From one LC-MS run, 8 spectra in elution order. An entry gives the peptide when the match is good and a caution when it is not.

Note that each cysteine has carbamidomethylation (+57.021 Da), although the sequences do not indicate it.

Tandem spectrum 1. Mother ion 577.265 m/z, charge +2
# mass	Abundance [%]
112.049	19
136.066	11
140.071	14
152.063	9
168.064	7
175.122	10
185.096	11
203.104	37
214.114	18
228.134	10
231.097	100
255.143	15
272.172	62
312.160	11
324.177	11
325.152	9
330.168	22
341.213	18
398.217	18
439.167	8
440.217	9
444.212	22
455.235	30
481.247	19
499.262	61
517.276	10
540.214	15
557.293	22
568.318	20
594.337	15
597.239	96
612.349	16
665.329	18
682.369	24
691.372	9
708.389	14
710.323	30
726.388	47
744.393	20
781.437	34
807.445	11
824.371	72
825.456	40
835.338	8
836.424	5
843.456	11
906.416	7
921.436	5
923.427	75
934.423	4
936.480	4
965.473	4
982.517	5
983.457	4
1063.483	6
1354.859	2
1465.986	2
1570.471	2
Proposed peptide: TEVNLGTS(ph)PR
Posterior probability: 0.98
Explained peaks: 175.122 (y1); 203.104 (a2); 228.134 (int. NL); 231.097 (b2); 255.143 (y2-NH3); 272.172 (y2); 312.160 (b3-H2O); 330.168 (b3); 439.167 (y3); 444.212 (b4); 499.262 (y5-H3PO4); 540.214 (y4); 557.293 (b5); 597.239 (y5); 612.349 (y6-H3PO4); 710.323 (y6); 726.388 (y7-H3PO4); 824.371 (y7); 825.456 (y8-H3PO4); 906.416 (y8-NH3); 923.427 (y8)

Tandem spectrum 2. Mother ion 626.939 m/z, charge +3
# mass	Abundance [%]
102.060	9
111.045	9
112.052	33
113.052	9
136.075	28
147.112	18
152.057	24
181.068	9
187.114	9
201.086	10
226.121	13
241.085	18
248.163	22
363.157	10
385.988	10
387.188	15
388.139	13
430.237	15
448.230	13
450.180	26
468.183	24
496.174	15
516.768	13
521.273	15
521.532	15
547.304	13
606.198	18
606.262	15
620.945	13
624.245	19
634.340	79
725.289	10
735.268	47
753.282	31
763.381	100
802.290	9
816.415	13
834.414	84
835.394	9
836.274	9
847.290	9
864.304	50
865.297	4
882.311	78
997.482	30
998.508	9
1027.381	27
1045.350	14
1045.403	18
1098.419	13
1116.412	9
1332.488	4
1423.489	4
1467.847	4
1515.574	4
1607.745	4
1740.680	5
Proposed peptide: EDNHQEEYAESVEATK
Posterior probability: 0.99
Explained peaks: 136.075 (imm. Y); 147.112 (y1); 201.086 (int. AE); 248.163 (y2); 387.188 (int. AESV); 430.237 (y4-H2O); 468.183 (a4); 496.174 (b4); 547.304 (y5); 620.945 (precursor-H2O+++); 624.245 (b5); 634.340 (y6); 735.268 (b6-H2O); 753.282 (b6); 763.381 (y7); 816.415 (y8-H2O); 834.414 (y8); 864.304 (b7-H2O); 865.297 (b7-NH3); 882.311 (b7); 997.482 (y9); 1027.381 (b8-H2O); 1045.403 (b8); 1098.419 (b9-H2O); 1116.412 (b9); 1332.488 (b11)

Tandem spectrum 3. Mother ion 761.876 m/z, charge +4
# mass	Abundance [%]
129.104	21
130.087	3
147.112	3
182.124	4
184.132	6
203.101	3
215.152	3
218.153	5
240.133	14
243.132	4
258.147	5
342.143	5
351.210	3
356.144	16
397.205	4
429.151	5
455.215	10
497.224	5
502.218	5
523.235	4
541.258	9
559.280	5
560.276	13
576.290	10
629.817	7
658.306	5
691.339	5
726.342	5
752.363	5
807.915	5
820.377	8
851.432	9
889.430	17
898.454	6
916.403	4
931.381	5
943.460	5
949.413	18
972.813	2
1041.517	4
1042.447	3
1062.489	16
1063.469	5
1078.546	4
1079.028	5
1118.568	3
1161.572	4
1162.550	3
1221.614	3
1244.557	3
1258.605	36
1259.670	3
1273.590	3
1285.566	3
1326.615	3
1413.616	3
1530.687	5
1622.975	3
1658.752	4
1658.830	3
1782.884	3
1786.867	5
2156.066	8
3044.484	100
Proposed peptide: KEEDTTGKPEEVSVEKPVIEEDQTEAK
Posterior probability: 0.99
Explained peaks: 130.087 (y1-NH3); 147.112 (y1); 203.101 (int. TT); 218.153 (y2); 240.133 (b2-H2O); 258.147 (b2); 356.144 (int. PEE); 455.215 (int. PEEV); 502.218 (b4); 523.235 (y9-NH3++); 559.280 (y5-NH3); 576.290 (y5); 629.817 (y11++); 691.339 (y6); 807.915 (y14++); 820.377 (y7); 851.432 (y15++); 889.430 (b8); 949.413 (y8); 972.813 (y26+++); 1062.489 (y9); 1078.546 (y19++); 1161.572 (y10); 1221.614 (y22++); 1244.557 (b11); 1258.605 (y11); 1326.615 (b12-NH3); 1413.616 (b13-NH3); 1658.752 (b15); 1782.884 (y16-H2O); 1786.867 (b16); 2156.066 (y19); 3044.484 (precursor)

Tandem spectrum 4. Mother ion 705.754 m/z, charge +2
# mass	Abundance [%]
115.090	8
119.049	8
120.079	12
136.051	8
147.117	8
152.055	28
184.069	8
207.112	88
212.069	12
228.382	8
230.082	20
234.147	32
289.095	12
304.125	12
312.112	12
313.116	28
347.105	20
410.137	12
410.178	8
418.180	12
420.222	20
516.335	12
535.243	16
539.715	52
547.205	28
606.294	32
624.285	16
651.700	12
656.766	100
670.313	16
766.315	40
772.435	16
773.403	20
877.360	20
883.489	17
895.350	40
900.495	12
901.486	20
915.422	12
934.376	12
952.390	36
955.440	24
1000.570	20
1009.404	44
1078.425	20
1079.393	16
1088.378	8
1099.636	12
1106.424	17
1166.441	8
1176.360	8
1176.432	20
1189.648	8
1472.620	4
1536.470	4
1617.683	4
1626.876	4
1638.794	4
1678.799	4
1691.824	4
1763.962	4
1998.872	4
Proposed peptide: SFS(ph)GGECADWSK
Posterior probability: 0.95
Explained peaks: 120.079 (imm. F); 207.112 (a2); 234.147 (y2); 304.125 (b3-H3PO4); 418.180 (b5-H3PO4); 420.222 (y3); 535.243 (y4); 539.715 (y10-H3PO4++); 547.205 (b6-H3PO4); 606.294 (y5); 656.766 (precursor-H3PO4++); 766.315 (y6); 877.360 (y7-H2O); 895.350 (y7); 934.376 (y8-H2O); 952.390 (y8); 1009.404 (y9); 1078.425 (y10-H3PO4); 1079.393 (b10-H3PO4); 1166.441 (b11-H3PO4)

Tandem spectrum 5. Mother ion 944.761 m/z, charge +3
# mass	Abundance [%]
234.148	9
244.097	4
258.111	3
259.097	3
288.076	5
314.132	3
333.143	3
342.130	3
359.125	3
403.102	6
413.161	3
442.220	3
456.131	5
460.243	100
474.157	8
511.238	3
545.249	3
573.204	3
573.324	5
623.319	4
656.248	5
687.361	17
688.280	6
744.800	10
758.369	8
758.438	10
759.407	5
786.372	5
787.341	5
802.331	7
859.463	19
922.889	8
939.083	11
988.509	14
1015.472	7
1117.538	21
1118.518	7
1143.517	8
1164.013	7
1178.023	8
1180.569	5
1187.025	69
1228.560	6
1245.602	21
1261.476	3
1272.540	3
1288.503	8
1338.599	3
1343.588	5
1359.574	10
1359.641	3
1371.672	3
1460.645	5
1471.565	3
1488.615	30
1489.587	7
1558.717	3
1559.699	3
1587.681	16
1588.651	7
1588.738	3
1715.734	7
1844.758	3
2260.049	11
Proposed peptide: DDGDAVEVDRDTAEVQEETANIPESK
Posterior probability: 0.99
Explained peaks: 234.148 (y2); 258.111 (int. QE); 403.102 (b4); 456.131 (b5-H2O); 460.243 (y4); 573.204 (b6); 573.324 (y5); 687.361 (y6); 744.800 (b14++); 859.463 (y8); 922.889 (b17++); 939.083 (precursor-NH3+++); 988.509 (y9); 1117.538 (y10); 1178.023 (b22-H2O++); 1187.025 (b22++); 1228.560 (y11-NH3); 1245.602 (y11); 1343.588 (b25++); 1359.574 (b13); 1471.565 (b14-NH3); 1488.615 (b14); 1587.681 (b15); 1715.734 (b16); 1844.758 (b17); 2260.049 (y20)

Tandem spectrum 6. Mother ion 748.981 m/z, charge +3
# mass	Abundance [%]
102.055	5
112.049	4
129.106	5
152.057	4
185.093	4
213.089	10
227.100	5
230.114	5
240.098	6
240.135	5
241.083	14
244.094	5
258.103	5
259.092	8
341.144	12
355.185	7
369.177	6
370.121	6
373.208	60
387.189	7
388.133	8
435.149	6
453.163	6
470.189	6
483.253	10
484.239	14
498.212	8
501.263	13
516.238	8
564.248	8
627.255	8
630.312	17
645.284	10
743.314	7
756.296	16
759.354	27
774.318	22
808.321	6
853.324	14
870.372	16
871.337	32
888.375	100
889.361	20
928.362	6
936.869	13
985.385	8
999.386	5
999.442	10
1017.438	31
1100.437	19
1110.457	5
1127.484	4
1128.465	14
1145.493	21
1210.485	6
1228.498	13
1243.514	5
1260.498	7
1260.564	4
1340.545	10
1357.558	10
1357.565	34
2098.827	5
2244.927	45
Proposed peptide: KEEEEENPDQEEEEQPEK
Posterior probability: 0.99
Explained peaks: 102.055 (imm. E); 185.093 (b3-H2O++); 213.089 (int. PD); 240.135 (b2-H2O); 241.083 (int. EE-H2O); 244.094 (int. EN); 259.092 (int. EE); 341.144 (int. ENP); 369.177 (b3-H2O); 373.208 (y3); 387.189 (b3); 470.189 (int. EENP); 483.253 (y4-H2O); 484.239 (y4-NH3); 498.212 (b4-H2O); 501.263 (y4); 516.238 (b4); 564.248 (y9-H2O++); 627.255 (b5-H2O); 630.312 (y5); 645.284 (b5); 743.314 (precursor-NH3+++); 756.296 (b6-H2O); 759.354 (y6); 774.318 (b6); 808.321 (b13++); 870.372 (y7-H2O); 871.337 (b7-NH3); 888.375 (b7); 928.362 (b15-NH3++); 936.869 (b15++); 985.385 (b16++); 999.442 (y8-H2O); 1017.438 (y8); 1100.437 (b9); 1127.484 (y9-H2O); 1128.465 (y9-NH3); 1145.493 (y9); 1210.485 (b10-H2O); 1228.498 (b10); 1243.514 (y10-NH3); 1260.498 (y10); 1340.545 (y11-NH3); 1357.558 (b11); 1357.565 (y11); 2098.827 (b17); 2244.927 (precursor)

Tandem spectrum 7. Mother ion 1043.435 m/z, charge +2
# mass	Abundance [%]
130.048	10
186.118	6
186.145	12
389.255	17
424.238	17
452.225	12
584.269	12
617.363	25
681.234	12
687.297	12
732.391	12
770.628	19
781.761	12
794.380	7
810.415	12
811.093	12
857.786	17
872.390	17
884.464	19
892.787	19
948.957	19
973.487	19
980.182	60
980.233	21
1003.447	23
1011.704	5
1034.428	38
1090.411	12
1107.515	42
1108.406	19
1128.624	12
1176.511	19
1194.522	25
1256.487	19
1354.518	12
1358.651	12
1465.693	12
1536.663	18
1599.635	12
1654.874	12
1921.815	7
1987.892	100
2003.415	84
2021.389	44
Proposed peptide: AVGSHCS(ph)LSEMDDLDLTR
Posterior probability: 0.80
Also possible: AVGSHCSLS(ph)EMDDLDLTR (prob. 0.10)
Explained peaks (first sequence): 389.255 (y3); 452.225 (b5); 617.363 (y5); 732.391 (y6); 1034.428 (precursor-H2O++); 1090.411 (b10-H2O); 1107.515 (y9); 1108.406 (b10); 1176.511 (y10-H2O); 1194.522 (y10); 1256.487 (b12-H3PO4); 1536.663 (y13-H3PO4); 1599.635 (b15-H3PO4)

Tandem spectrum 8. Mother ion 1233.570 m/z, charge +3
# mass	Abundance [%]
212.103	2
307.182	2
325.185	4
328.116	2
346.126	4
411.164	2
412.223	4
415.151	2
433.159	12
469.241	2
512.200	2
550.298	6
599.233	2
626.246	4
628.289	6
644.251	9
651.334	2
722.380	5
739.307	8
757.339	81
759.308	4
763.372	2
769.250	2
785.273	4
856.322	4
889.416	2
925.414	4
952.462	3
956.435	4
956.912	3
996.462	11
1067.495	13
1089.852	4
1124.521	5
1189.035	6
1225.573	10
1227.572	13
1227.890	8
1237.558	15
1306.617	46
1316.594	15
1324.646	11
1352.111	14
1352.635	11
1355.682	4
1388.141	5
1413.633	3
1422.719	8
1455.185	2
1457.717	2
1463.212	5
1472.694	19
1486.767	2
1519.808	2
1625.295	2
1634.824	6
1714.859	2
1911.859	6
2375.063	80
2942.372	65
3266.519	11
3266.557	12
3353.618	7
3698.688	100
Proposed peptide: (ac)-SSESPNLPAAAGTVPDNHPPPPPVVTAAEAGSDDS(ph)PK
Posterior probability: 0.90
Explained peaks: 212.103 (int. PN); 325.185 (int. PNL); 328.116 (b3-H2O); 346.126 (b3); 411.164 (y3); 415.151 (b4-H2O); 433.159 (b4); 469.241 (int. PAAAGT); 512.200 (b5-H2O); 626.246 (b6-H2O); 644.251 (b6); 757.339 (b7); 785.273 (y7); 856.322 (y8); 925.414 (b9); 956.435 (y19++); 996.462 (b10); 1067.495 (b11); 1124.521 (b12); 1225.573 (b13); 1227.572 (precursor-H2O+++); 1227.890 (precursor-NH3+++); 1237.558 (y24++); 1306.617 (b14-H2O); 1316.594 (y26++); 1324.646 (b14); 1352.111 (y27++); 1422.719 (y30-H3PO4++); 1457.717 (b30++); 1911.859 (y19); 2375.063 (y23); 2942.372 (y30); 3266.519 (y33); 3353.618 (y34); 3698.688 (precursor)

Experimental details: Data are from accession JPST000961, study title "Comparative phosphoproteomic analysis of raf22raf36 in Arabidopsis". Organism: Arabidopsis thaliana. Cleaved with trypsin. Instrument of acquisition: TripleTOF 5600.